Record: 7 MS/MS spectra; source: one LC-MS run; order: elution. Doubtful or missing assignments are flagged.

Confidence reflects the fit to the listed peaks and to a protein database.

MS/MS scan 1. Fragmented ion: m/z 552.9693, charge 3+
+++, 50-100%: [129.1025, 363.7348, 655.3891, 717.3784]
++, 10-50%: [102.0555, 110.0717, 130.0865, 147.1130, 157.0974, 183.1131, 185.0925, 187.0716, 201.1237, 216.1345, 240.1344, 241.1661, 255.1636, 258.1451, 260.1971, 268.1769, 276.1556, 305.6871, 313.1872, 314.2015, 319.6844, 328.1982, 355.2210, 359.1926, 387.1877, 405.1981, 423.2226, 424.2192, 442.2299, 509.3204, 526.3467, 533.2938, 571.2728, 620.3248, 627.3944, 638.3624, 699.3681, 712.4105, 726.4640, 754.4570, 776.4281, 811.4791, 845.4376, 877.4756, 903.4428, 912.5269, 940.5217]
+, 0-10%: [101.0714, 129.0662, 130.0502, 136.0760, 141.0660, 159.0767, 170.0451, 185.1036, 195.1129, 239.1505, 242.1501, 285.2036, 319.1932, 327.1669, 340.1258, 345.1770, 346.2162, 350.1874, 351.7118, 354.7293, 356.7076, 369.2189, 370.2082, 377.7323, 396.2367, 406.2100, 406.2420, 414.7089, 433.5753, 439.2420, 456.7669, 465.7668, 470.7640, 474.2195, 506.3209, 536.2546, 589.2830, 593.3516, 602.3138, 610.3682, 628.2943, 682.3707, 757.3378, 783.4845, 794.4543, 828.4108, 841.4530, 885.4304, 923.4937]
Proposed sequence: RKIIENGETEK[Carbamidomethyl]PVS - less likely; or RKIIENGETE[Carbamidomethyl]KPVS - less likely
These differ only in where the modification sits.
Identified fragments (top candidate): 102.06 imm. E | 268.18 b2-NH3 | 285.20 b2 | 350.19 y6-H2O 2+ | 359.19 y6 2+ | 369.22 b6-NH3 2+ | 377.73 b6 2+ | 406.24 b7 2+ | 414.71 y7-H2O 2+ | 470.76 b8 2+ | 699.37 y6-H2O | 717.38 y6 | 726.46 a6 | 754.46 b6 | 776.43 b13 2+ | 783.48 a7 | 794.45 b7-NH3 | 811.48 b7 | 828.41 y7-H2O | 885.43 y8-H2O | 903.44 y8 | 912.53 a8 | 923.49 b8-NH3 | 940.52 b8

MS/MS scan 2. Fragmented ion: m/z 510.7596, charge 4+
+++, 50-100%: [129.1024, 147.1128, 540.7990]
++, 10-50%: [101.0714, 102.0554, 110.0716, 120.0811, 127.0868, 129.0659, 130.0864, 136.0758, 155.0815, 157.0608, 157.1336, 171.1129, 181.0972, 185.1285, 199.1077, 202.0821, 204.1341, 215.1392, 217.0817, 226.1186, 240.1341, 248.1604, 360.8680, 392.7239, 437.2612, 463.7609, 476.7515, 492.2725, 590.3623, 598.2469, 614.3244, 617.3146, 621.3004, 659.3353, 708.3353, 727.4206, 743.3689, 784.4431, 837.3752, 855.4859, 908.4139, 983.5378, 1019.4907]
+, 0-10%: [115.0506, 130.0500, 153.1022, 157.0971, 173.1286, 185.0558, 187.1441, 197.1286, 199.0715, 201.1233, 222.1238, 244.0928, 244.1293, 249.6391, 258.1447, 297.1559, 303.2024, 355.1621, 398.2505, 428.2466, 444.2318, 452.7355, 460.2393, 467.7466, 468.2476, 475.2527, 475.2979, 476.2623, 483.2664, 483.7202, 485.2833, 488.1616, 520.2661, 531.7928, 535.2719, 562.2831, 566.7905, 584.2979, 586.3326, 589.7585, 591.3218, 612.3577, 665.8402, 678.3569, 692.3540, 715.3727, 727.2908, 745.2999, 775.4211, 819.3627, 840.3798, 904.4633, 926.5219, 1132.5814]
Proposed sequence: EKDQDELTPGAAGHSRVTK at M+1 - almost certain
Mods: none; Protein's organism: Mus musculus; Residues whose order the peaks leave open: E1-K2, D3-E6, S15-V17
Identified fragments: 101.07 imm. Q | 102.06 a1 | 110.07 imm. H | 129.10 y1-H2O | 130.09 y1-NH3 | 147.11 y1 | 226.12 internal-PGA | 240.13 b2-H2O | 248.16 y2 | 258.14 b2 | 297.16 internal-PGAA | 355.16 b3-H2O | 360.87 y11 3+ | 392.72 y7 2+ | 428.25 y8 2+ | 463.76 y9 2+ | 483.27 y10-H2O 2+ | 488.16 internal-DQDE | 492.27 y10 2+ | 531.79 y11-H2O 2+ | 540.80 y11 2+ | 590.36 y5 | 591.32 y12 2+ | 598.25 b5-H2O | 727.29 b6-H2O | 727.42 y6 | 745.30 b6 | 784.44 y7 | 840.38 b7-H2O | 855.49 y8 | 926.52 y9 | 983.54 y10

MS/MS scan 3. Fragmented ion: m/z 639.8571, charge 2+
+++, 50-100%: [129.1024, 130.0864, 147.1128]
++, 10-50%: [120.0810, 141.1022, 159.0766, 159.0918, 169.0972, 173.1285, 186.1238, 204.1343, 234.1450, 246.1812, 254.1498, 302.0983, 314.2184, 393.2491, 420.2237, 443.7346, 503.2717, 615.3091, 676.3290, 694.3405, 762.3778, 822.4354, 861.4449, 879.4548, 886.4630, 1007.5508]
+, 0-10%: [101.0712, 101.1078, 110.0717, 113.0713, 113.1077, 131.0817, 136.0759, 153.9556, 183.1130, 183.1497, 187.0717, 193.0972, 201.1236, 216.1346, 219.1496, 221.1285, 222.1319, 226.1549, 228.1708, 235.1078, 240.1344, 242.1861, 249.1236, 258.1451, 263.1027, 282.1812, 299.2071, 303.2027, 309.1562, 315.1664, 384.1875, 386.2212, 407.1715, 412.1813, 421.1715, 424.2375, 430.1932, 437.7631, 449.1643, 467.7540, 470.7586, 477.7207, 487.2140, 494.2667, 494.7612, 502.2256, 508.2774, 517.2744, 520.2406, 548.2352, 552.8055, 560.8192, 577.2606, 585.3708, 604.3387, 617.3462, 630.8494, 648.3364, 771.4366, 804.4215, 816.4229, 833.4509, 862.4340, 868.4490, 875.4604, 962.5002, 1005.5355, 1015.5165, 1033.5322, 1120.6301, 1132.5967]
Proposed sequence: ASIKK[Carbamidomethyl]GEDFVK - about even; or ASIK[Carbamidomethyl]KGEDFVK - less likely
These differ only in where the modification sits.
Identified fragments (top candidate): 101.11 imm. K | 120.08 imm. F | 129.10 y1-H2O | 130.09 y1-NH3 | 131.08 a2 | 147.11 y1 | 159.08 b2 | 228.17 y2-H2O | 246.18 y2 | 254.15 b3-H2O | 302.10 internal-GED | 386.22 b7 2+ | 393.25 y3 | 443.73 b8 2+ | 449.16 internal-GEDF | 487.21 internal-K[Carbamidomethyl]GED | 508.28 y4 | 517.27 b9 2+ | 560.82 y9 2+ | 585.37 b5 | 604.34 y10 2+ | 630.85 prec-H2O 2+ | 676.33 y6-H2O | 694.34 y6 | 771.44 b7 | 861.44 y7-H2O | 862.43 y7-NH3 | 868.45 b8-H2O | 879.45 y7 | 886.46 b8 | 1005.54 a9 | 1007.55 y8 | 1015.52 b9-H2O | 1033.53 b9 | 1120.63 y9 | 1132.60 b10

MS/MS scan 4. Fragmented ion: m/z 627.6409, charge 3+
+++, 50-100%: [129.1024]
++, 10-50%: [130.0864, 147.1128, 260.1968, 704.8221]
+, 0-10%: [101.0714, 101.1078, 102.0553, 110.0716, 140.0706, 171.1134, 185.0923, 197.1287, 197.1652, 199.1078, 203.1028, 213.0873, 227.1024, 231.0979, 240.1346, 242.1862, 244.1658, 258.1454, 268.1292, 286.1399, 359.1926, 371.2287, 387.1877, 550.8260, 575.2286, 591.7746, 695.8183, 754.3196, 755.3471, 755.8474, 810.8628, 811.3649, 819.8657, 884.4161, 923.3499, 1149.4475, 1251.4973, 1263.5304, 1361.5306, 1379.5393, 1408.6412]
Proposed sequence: IKETPESSERTC[Carbamidomethyl]SDLK at M+1 - highly likely
Mods: carbamidomethylation on C12; Protein's organism: Mus musculus; Residues whose order the peaks leave open: I1-K2, P5-E6, S7-D14
Identified fragments: 101.11 imm. K | 102.06 imm. E | 129.10 y1-H2O | 130.09 y1-NH3 | 147.11 y1 | 242.19 b2 | 260.20 y2 | 359.19 internal-KET | 371.23 b3 | 591.77 y10 2+ | 695.82 y12-H2O 2+ | 704.82 y12 2+ | 755.35 y13 2+ | 755.85 y13 2+ iso1 | 810.86 b14 2+ | 811.36 b14 2+ iso1 | 819.87 y14 2+ | 1408.64 y12

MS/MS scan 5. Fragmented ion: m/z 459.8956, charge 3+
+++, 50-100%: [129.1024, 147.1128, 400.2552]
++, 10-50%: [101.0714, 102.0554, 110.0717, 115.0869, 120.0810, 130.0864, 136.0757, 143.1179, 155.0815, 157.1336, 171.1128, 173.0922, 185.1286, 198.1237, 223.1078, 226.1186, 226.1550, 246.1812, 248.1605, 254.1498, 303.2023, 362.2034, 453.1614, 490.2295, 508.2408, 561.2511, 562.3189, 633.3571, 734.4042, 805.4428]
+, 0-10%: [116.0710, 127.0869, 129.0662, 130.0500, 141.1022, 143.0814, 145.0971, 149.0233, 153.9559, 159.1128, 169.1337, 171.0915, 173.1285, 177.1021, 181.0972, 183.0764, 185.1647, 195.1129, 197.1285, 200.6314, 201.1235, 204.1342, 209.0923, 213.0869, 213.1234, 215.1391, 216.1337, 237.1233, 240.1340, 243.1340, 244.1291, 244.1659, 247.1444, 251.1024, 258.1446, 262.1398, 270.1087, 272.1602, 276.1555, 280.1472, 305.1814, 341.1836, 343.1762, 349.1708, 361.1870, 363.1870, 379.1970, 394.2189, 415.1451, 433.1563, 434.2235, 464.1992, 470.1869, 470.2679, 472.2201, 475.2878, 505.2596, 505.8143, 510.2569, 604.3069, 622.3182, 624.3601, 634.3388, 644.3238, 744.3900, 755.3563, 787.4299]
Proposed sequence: KSYEPQEDPGVK at M+1 - almost certain
Mods: none; Protein's organism: Mus musculus; Residues whose order the peaks leave open: K1-S2, P5-Q6
Identified fragments: 101.07 imm. Q | 102.06 imm. E | 129.10 y1-H2O | 130.09 y1-NH3 | 136.08 imm. Y | 147.11 y1 | 181.10 b3-H2O 2+ | 198.12 b2-H2O | 200.63 y4 2+ | 216.13 b2 | 246.18 y2 | 254.15 internal-PGV | 258.14 y5 2+ | 270.11 internal-DPG | 303.20 y3 | 361.19 b3-H2O | 379.20 b3 | 400.26 y4 | 470.19 internal-PQED | 490.23 b4-H2O | 508.24 b4 | 644.32 y6 | 755.36 y7-NH3

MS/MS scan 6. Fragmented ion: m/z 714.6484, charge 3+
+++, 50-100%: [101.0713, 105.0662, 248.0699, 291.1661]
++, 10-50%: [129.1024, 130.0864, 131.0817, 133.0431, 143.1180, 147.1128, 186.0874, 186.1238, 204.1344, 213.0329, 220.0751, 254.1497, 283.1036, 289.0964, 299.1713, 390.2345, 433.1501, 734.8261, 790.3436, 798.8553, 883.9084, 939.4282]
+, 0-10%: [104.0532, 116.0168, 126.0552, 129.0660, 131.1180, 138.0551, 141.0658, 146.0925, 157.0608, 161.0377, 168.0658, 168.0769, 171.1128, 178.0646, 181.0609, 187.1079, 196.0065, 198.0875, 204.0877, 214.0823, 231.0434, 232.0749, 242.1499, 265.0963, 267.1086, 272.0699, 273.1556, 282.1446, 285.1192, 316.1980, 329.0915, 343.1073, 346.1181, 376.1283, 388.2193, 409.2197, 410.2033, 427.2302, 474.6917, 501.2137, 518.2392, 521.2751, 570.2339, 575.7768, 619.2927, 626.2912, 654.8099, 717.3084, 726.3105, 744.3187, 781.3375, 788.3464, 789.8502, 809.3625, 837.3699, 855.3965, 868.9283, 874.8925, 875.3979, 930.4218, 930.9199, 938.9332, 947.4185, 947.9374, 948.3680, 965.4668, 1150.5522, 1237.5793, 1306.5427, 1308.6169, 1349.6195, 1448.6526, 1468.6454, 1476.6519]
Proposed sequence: SC[Carbamidomethyl]QGIQC[Carbamidomethyl]ASGQRC[Carbamidomethyl]QMVSGK - almost certain
Mods: carbamidomethylation on C2, carbamidomethylation on C7 and carbamidomethylation on C13; Protein's organism: Mus musculus; Residues whose order the peaks leave open: S1-C2, G10-Q11, C13-Q14
Identified fragments: 101.07 imm. Q | 104.05 imm. M | 129.10 y1-H2O | 130.09 y1-NH3 | 133.04 imm. C(cam) | 143.12 internal-GI-CO | 147.11 y1 | 171.11 internal-GI | 186.09 internal-QG | 186.12 y2-H2O | 187.11 y2-NH3 | 204.13 y2 | 220.08 a2 | 232.07 internal-C[Carbamidomethyl]A | 242.15 internal-IQ | 248.07 b2 | 273.16 y3-H2O | 289.10 internal-C[Carbamidomethyl]Q | 291.17 y3 | 299.17 internal-QGI | 346.12 internal-C[Carbamidomethyl]QG | 376.13 b3 | 390.23 y4 | 427.23 internal-QGIQ | 433.15 b4 | 521.28 y5 | 575.78 y10 2+ | 619.29 y11 2+ | 654.81 y12 2+ | 726.31 y13-NH3 2+ | 734.83 y13 2+ | 789.85 y14-H2O 2+ | 790.34 y14-NH3 2+ | 798.86 y14 2+ | 809.36 y7 | 855.40 y15 2+ | 875.40 y16-NH3 2+ | 883.91 y16 2+ | 938.93 y17-H2O 2+ | 939.43 y17-NH3 2+ | 947.94 y17 2+ | 965.47 y8 | 1150.55 y10 | 1237.58 y11 | 1308.62 y12 | 1468.65 y13

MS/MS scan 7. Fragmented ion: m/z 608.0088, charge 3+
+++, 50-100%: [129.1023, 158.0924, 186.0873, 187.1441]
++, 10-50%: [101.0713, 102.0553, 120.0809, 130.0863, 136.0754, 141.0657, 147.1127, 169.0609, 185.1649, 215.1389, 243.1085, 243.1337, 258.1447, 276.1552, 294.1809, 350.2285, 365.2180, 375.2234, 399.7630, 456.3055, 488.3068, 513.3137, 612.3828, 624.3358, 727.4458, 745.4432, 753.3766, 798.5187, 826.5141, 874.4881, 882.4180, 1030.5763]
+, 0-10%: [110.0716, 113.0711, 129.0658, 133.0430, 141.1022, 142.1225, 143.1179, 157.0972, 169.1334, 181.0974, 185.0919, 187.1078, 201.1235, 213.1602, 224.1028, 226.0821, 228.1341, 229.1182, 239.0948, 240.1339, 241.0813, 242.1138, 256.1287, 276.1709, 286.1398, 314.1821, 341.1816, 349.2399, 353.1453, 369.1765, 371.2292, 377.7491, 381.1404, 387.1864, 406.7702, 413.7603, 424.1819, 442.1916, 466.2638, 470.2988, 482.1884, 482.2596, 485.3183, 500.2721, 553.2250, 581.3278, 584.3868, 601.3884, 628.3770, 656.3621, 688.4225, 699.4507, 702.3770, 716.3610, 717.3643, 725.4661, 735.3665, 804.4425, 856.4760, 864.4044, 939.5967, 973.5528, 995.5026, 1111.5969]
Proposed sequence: TIKREVVLEEGTTAFK at M+1 - almost certain
Mods: none; Protein's organism: Mus musculus; Residues whose order the peaks leave open: T1-I2, K3-E5, G11-T12
Identified fragments: 102.06 imm. E | 120.08 imm. F | 129.10 y1-H2O | 130.09 y1-NH3 | 147.11 y1 | 187.14 a2 | 215.14 b2 | 276.17 y2-H2O | 294.18 y2 | 365.22 y3 | 413.76 b7 2+ | 466.26 y4 | 470.30 b8 2+ | 513.31 internal-KREV | 624.34 y6 | 628.38 b5 | 699.45 a6 | 727.45 b6 | 735.37 y7-H2O | 753.38 y7 | 798.52 a7 | 826.51 b7 | 864.40 y8-H2O | 882.42 y8 | 939.60 b8 | 995.50 y9

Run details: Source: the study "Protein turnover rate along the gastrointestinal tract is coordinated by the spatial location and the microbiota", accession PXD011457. Biological source: Mus musculus. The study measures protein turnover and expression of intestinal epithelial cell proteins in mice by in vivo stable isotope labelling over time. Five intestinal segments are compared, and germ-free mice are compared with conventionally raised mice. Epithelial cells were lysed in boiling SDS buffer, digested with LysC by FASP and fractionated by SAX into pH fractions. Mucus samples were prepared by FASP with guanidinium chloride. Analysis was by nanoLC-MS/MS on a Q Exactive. Sample conditions: fraction: SAX fraction pH 11. The technique used to fragment the peptides was HCD.